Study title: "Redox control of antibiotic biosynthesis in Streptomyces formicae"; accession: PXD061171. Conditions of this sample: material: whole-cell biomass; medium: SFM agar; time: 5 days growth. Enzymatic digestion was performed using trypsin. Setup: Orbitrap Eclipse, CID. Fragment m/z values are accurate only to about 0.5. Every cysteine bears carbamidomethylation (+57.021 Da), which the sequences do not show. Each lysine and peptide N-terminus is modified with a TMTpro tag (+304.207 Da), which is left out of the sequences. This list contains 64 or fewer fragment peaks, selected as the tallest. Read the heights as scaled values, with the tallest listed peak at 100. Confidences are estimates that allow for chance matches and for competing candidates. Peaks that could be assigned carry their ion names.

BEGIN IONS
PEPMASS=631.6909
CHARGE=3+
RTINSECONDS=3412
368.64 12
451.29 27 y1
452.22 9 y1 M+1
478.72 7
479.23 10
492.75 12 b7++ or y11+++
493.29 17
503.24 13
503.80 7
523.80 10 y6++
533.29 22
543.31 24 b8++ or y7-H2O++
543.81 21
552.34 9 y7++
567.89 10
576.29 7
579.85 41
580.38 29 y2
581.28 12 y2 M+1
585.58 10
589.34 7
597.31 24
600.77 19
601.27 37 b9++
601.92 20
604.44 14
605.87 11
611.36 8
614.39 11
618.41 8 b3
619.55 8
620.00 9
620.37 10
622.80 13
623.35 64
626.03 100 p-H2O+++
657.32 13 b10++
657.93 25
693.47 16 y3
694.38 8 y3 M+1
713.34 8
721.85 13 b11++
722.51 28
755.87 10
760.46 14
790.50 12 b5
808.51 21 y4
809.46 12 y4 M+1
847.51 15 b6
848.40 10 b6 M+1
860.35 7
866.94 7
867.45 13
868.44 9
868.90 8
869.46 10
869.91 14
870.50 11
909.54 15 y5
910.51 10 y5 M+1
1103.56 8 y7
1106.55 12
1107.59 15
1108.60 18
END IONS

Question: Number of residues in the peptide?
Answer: 12 residues long.

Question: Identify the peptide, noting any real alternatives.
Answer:
- LAETAGHTDLEK | firm, 99%

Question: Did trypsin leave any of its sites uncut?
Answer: No.

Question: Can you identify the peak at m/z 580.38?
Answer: The ion at m/z 580.38 is y2, corresponding to the last 2 residues (EK), charge 1+.